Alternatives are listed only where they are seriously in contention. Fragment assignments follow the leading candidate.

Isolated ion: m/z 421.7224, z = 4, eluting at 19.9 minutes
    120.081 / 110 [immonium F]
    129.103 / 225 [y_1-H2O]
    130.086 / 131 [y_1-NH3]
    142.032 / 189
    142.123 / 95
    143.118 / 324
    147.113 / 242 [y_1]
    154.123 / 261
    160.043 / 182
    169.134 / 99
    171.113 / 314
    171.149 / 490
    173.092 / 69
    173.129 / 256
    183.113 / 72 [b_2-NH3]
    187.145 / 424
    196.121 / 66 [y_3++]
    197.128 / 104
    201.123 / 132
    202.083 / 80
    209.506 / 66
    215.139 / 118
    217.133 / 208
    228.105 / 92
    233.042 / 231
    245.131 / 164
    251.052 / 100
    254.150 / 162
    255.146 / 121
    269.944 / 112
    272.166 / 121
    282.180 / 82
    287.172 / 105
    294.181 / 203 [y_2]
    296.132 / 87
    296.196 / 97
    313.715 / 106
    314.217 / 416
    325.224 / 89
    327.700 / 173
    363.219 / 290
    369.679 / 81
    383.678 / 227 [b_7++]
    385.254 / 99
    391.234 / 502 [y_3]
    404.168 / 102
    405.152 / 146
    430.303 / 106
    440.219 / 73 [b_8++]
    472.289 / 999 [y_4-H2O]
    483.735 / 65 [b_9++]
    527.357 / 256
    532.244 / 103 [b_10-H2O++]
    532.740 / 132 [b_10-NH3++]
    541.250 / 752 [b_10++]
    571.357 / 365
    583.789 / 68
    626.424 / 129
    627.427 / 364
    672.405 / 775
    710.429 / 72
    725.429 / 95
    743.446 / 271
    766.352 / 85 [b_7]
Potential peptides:
1. KAQDEGHLSDIVPFK, secure, 99%
Modified residues: none
Formula: C75H118N20O24
Explained intensity: 31%

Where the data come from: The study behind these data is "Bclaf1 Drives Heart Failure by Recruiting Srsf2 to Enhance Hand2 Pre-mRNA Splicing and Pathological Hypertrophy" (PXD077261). Sampled organism(s): Mus musculus. Stained gel bands destained, reduced with DTT, alkylated with IAM, in-gel trypsin digestion, C18 desalting. The sample: extract: gel band, in-gel tryptic digest. Protease for the digest: trypsin. Acquisition details: instrument Q Exactive, fragmentation HCD.